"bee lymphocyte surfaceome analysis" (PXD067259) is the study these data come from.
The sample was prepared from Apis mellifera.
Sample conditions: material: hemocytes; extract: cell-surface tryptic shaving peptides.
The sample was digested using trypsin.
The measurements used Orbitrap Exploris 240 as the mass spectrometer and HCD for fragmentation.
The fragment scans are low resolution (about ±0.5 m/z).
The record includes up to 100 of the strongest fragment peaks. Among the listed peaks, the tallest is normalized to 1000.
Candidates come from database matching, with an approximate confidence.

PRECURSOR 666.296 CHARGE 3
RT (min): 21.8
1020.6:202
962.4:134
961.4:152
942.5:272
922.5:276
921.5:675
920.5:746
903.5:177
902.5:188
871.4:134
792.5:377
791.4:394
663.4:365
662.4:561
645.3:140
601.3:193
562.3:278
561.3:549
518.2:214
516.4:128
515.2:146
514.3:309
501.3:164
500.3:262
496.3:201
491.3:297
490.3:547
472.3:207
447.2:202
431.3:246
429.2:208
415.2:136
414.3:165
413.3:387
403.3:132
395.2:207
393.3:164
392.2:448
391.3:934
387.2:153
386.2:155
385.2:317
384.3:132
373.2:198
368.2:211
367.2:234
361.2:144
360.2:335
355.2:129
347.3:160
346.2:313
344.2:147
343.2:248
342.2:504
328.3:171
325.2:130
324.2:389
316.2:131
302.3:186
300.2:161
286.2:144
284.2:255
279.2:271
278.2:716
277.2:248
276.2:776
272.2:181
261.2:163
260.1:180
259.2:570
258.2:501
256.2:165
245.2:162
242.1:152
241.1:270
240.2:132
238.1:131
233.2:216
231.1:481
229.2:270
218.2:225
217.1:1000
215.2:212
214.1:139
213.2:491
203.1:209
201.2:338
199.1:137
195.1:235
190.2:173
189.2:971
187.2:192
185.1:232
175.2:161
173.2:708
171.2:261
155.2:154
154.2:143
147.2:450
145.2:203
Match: SEETATEETVEETAVDEK, firm, 99%
PTMs: none | Monoisotopic mass: 1995.8644 Da | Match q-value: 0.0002 | Species: Apis mellifera | Neutral mass: 1995.866 Da | Order taken from the database: S1-E2, T6-V10
Peaks accounted for:
147.2,y1
189.2,a2
199.1,b2-H2O
217.1,b2
276.2,y2
346.2,b3
373.2,y3-H2O
391.3,y3
429.2,b4-H2O
447.2,b4
472.3,y4-H2O
490.3,y4
500.3,b5-H2O
518.2,b5
561.3,y5
601.3,b6-H2O
662.4,y6
791.4,y7
902.5,y8-H2O
920.5,y8